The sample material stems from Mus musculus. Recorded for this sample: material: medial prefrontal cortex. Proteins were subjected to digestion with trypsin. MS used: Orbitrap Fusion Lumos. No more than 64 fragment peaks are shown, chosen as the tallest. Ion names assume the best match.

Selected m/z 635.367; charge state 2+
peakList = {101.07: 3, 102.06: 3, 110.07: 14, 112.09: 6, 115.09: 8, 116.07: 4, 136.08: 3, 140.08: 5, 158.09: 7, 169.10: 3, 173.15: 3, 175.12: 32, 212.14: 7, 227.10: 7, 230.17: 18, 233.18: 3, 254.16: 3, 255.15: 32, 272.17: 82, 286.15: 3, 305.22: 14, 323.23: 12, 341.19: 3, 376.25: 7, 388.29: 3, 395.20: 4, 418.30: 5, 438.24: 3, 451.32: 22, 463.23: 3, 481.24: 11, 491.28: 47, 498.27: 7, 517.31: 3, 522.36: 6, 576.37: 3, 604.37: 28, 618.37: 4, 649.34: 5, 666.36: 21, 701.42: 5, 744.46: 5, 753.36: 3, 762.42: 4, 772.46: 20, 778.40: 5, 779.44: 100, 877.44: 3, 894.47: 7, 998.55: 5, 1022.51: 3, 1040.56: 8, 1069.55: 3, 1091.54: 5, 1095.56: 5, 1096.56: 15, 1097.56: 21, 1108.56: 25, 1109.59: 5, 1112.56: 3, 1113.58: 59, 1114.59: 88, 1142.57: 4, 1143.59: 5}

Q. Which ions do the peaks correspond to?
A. 779.44 -> y7; 272.17 -> y2; 491.28 -> b2; 175.12 -> y1; 255.15 -> y2-NH3; 604.37 -> b3; 666.36 -> y6; 772.46 -> b5; 305.22 -> whole tag; 481.24 -> y4-NH3; 227.10 -> int PE; 376.25 -> b1; 158.09 -> y1-NH3; 498.27 -> y4; 894.47 -> y8; 112.09 -> immonium R-NH3; 998.55 -> b7; 701.42 -> b4; 744.46 -> a5; 649.34 -> y6-NH3; 762.42 -> y7-NH3; 395.20 -> int PAPE; 102.06 -> immonium E; 254.16 -> y2-H2O; 576.37 -> a3; 169.10 -> int PA

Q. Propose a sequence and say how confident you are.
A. [TMTpro]-ADLPAPEPR - highly likely

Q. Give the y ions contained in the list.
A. y1, y2, y4, y6, y7 and y8.

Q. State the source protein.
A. Uncharacterized protein C6orf47 homolog (D17h6s53e, Q9Z1R4), residues 22 to 30.

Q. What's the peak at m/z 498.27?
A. It is y4 at m/z 498.27: the last 4 residues (PEPR), charge 1+.